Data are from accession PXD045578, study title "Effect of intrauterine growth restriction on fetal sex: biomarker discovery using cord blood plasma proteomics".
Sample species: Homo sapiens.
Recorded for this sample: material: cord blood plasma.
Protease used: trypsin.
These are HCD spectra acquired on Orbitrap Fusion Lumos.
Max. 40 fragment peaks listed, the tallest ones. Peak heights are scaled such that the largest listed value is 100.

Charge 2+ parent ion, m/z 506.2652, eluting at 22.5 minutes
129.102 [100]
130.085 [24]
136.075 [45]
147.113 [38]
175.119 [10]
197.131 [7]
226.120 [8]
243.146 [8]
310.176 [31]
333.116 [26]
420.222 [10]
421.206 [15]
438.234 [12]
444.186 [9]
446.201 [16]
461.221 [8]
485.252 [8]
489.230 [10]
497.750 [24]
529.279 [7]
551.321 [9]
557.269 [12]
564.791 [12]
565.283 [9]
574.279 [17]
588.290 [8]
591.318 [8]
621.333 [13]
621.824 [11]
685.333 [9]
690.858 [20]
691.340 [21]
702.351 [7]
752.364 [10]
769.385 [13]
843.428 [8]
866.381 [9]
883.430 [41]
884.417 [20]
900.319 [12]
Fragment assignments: {"129.102": "y_1-H2O+", "130.085": "y_1-NH3+", "136.075": "immonium Y", "147.113": "y_1+", "226.120": "b_2-NH3+", "243.146": "b_2+", "310.176": "y_2+", "420.222": "y_3-H2O+", "421.206": "y_3-NH3+", "438.234": "y_3+", "444.186": "b_3-NH3+", "446.201": "int. NW[Dioxidation]I", "461.221": "b_3+", "497.750": "p-NH3++", "551.321": "y_4+", "557.269": "b_4-NH3+", "685.333": "b_5-NH3+", "702.351": "b_5+", "752.364": "y_5-NH3+", "769.385": "y_5+", "883.430": "y_6+"}
Rank 1: KNW[Dioxidation]IQYK, probability 0.90
Mods: dioxidation on W3 | Mass error: -2.6 ppm | Matched intensity: 66% | Cleavages seen: 6 of 6 | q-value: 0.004 | Protein's organism: Homo sapiens | Residues the ladder does not order: none